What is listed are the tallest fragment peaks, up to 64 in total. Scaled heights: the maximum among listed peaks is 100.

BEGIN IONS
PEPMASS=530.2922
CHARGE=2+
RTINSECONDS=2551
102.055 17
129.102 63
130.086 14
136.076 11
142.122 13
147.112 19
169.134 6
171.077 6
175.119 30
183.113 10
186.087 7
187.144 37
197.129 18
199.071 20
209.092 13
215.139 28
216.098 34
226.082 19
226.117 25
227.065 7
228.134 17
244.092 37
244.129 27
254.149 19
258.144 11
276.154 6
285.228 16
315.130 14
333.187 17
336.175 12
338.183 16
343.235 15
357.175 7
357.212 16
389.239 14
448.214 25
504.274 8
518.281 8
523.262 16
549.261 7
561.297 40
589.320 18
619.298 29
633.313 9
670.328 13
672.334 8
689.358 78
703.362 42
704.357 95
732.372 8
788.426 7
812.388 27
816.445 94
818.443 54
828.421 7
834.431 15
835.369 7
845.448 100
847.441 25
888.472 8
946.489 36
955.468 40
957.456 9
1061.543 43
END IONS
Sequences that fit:
- ITGVQIDSAR (firm)
Elemental formula: C44H78N14O16
Calculated monoisotopic mass: 1058.5720 Da
Precursor error: -2.1 ppm
Share of listed intensity explained: 31%
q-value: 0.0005
Source protein: Male fertility factor kl5 (kl-5, Q5LJN5)
Protein positions: 3735-3744
Organism: Drosophila melanogaster
Observed mass: 1058.570 Da
Annotation: {"175.119": "y1", "187.144": "a2", "197.129": "b2-H2O", "215.139": "b2", "254.149": "b3-H2O", "258.144": "int. TGV", "333.187": "y3", "336.175": "y6-H2O²⁺", "448.214": "y4", "561.297": "y5", "672.334": "y6-NH3", "689.358": "y6", "788.426": "y7", "828.421": "y8-NH3", "845.448": "y8", "946.489": "y9"}
Probably mixed in: NELNAELEK, charge 2, m/z 530.27; its peaks: y1 147.112, b2 244.092, y2 276.154, b3 357.175, y3 389.239, y4 518.281, y5 589.320, y6 703.362, y7 816.445

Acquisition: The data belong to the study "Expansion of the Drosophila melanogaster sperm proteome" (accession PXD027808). The sample under study is from Drosophila melanogaster. Conditions of this sample: strain: w1118; material: sperm from seminal vesicles; time: 7 days old; medium: cornmeal medium. The proteins underwent trypsin digestion. What were the spectra measured on? Q Exactive.